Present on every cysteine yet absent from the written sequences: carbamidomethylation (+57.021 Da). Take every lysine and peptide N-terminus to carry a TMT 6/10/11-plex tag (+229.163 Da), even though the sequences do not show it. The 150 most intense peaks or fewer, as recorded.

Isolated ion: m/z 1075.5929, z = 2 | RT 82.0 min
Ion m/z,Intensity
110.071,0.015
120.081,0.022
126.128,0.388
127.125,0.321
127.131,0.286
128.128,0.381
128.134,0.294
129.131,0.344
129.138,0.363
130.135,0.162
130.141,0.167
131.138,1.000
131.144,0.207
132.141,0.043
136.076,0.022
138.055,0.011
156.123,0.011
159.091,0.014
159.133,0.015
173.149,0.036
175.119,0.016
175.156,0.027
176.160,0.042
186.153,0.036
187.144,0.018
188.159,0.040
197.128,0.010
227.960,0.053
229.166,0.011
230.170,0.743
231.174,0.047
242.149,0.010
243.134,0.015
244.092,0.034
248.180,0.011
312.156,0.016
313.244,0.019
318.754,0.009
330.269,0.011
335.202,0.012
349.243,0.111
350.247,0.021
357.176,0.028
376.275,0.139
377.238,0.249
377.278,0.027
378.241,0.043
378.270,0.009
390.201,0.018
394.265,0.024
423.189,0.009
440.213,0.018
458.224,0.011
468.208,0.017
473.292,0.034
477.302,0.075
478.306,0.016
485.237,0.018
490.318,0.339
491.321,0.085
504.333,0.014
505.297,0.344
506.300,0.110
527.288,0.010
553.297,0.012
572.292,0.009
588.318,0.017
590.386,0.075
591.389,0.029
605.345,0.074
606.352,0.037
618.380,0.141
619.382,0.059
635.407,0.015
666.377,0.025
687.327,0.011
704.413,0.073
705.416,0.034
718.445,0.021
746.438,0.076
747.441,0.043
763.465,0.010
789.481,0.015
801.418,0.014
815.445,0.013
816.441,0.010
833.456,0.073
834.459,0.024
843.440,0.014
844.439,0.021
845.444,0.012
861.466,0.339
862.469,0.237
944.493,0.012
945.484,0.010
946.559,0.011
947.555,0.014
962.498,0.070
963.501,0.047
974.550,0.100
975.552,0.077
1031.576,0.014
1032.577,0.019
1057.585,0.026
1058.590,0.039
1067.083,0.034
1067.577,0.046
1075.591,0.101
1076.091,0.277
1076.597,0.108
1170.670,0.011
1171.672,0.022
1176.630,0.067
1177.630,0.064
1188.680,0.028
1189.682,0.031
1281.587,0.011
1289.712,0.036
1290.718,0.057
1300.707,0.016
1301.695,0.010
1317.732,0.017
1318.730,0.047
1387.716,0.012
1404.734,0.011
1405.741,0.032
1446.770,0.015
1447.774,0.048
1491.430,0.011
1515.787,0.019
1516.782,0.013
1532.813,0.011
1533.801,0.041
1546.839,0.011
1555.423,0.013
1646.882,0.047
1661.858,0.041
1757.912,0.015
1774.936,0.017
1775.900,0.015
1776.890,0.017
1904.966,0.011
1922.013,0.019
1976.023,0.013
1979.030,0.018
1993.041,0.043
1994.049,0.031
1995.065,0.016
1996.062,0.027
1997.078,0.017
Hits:
  FQIQDITIEEVDNK [0.99]
Calculated monoisotopic mass: 2149.1672 Da | Precursor mass error: +1.9 ppm | Intensity explained: 82% | Bond coverage: 12 of 13 | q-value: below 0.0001 | Protein match: Spectrin beta chain (beta-Spec, Q00963) | Taxon: Drosophila melanogaster | Neutral mass: 2149.171 Da
Ions assigned: 376.28 y1 +K, 490.32 y2 +N, 605.35 y3 +D, 704.41 y4 +V, 833.46 y5 +E, 962.50 y6 +E, 1176.63 y8 +TI, 1289.71 y9 +I, 1404.73 y10 +D, 377.24 b1 +F, 505.30 b2 +Q, 618.38 b3 +I, 746.44 b4 +Q, 861.47 b5 +D, 974.55 b6 +I, 1188.68 b8 +TI, 1317.73 b9 +E, 1446.77 b10 +E, 473.29 y2-NH3, 588.32 y3-NH3, 815.45 y5-H2O, 944.49 y6-H2O, 1387.72 y10-NH3, 844.44 b5-NH3, 1057.59 b7-H2O, 1170.67 b8-H2O, 1300.71 b9-NH3, 349.24 a1, 477.30 a2, 590.39 a3, 718.45 a4, 946.56 a6, 1067.08 prec-NH3++, 1075.59 prec++, 242.15 int(QI), 243.13 int(IE), 244.09 int(QD), 357.18 int(IQD), 458.22 int(QDIT), 485.24 int(QIQD), 120.08 imm(F), 230.17 whole tag, 126.13 tag reporter, 127.13 tag reporter, 127.13 tag reporter, 128.13 tag reporter, 128.13 tag reporter, 129.13 tag reporter, 129.14 tag reporter, 130.14 tag reporter, 130.14 tag reporter, 131.14 tag reporter, 131.14 tag reporter, 132.14 tag reporter iso1, 231.17 whole tag iso1, 350.25 a1 iso1, 377.28 y1 iso1, 378.24 b1 iso1, 478.31 a2 iso1, 491.32 y2 iso1, 506.30 b2 iso1, 591.39 a3 iso1, 606.35 y3 iso1, 619.38 b3 iso1, 705.42 y4 iso1, 747.44 b4 iso1, 816.44 y5-H2O iso1, 834.46 y5 iso1, 845.44 b5-NH3 iso1, 862.47 b5 iso1, 963.50 y6 iso1, 975.55 b6 iso1, 1067.58 prec-NH3++ iso1, 1177.63 y8 iso1, 1189.68 b8 iso1

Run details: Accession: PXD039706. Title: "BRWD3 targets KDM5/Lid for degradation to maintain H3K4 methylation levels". The sample derives from Drosophila melanogaster. Experimental condition: material: embryos; time: 18-24 h after egg laying; extract: anti-HA immunoprecipitation; mixed conditions: BRWD3-HA IP and Oregon-R control IP, 3 replicates each. The protease used was trypsin. Fragmentation by HCD; spectra measured on Orbitrap Fusion.